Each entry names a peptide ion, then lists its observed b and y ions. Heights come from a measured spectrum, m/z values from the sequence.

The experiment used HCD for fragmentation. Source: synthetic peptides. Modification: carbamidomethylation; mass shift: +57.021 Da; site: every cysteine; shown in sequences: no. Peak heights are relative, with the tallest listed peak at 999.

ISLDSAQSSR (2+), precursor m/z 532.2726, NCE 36
175.119 80 y1
201.123 420 b2
262.151 50 y2
349.183 110 y3
429.234 20 b4
477.242 150 y4
548.279 190 y5
635.311 839 y6
750.338 999 y7
863.422 669 y8
950.454 979 y9

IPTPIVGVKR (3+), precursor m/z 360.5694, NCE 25
175.119 30 y1
211.144 80 b2
230.156 10 y4++
279.690 20 y5++
303.214 20 y2
312.192 20 b3
336.232 20 y6++
384.758 999 y7++
402.282 10 y3
409.245 30 b4
435.282 270 y8++
459.304 160 y4
483.808 270 y9++
522.329 20 b5
558.372 220 y5
671.456 60 y6
768.509 370 y7
869.557 20 y8

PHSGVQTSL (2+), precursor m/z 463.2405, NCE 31
110.071 100 immonium H
132.102 579 y1
219.134 999 y2
235.119 729 b2
239.624 50 b5++
303.653 170 b6++
322.151 120 b3
354.177 90 b7++
379.172 180 b4
478.241 859 b5
606.299 579 b6
707.347 200 b7
794.379 170 b8

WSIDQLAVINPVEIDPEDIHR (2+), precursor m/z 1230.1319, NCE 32
175.119 140 y1
274.119 30 b2
312.178 80 y2
425.262 200 y3
502.230 60 b4
540.289 100 y4
630.288 30 b5
669.331 20 y5
743.372 50 b6
766.384 999 y6
814.409 110 b7
881.411 130 y7
913.478 100 b8
994.495 70 y8
1026.562 30 b9
1123.538 130 y9
1140.605 30 b10
1222.606 70 y10
1319.659 380 y11
1433.702 370 y12
1546.786 280 y13
1645.854 90 y14
1716.891 90 y15

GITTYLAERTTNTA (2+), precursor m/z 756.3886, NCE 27
171.113 208 b2
191.103 208 y2
272.160 166 b3
305.146 83 y3
373.208 83 b4
406.193 42 y4
536.271 166 b5
604.320 42 b11++
649.356 125 b6
661.341 42 b12++
663.342 208 y6
711.865 125 b13++
720.393 42 b7
792.385 458 y7
849.435 42 b8
863.422 999 y8
976.506 958 y9
1005.536 125 b9
1106.584 125 b10
1139.569 416 y10
1207.632 125 b11
1240.617 208 y11
1321.675 166 b12
1341.664 83 y12

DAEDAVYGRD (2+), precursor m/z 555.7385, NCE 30
134.045 40 y1
187.071 519 b2
316.114 270 b3
347.167 350 y3
431.141 150 b4
502.178 210 b5
510.231 999 y4
601.246 40 b6
609.299 539 y5
680.336 430 y6
795.363 639 y7
924.406 300 y8

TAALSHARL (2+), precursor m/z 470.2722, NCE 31
132.102 80 y1
173.092 569 b2
244.129 440 b3
248.653 40 y4++
292.169 190 y5++
348.711 80 y6++
359.240 150 y3
384.230 270 y7++
419.748 160 y8++
496.299 240 y4
583.331 999 y5
696.415 360 y6
767.452 689 y7
838.489 110 y8

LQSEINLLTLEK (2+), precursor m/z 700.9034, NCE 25
147.113 50 y1
242.150 669 b2
276.155 80 y2
329.182 80 b3
389.239 90 y3
458.225 70 b4
490.287 190 y4
571.309 30 b5
603.371 110 y5
644.361 90 y11++
685.352 20 b6
716.455 50 y6
798.436 30 b7
830.498 200 y7
911.520 30 b8
943.582 150 y8
1072.625 110 y9
1159.657 999 y10

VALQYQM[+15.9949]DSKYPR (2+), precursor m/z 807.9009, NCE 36
171.113 692 b2
175.119 282 y1
272.172 871 y2
284.197 359 b3
412.255 154 b4
435.235 371 y3
563.330 179 y4
602.277 141 y9++
650.362 999 y5
765.389 320 y6
912.424 282 y7
1040.483 256 y8
1203.546 410 y9
1331.605 64 y10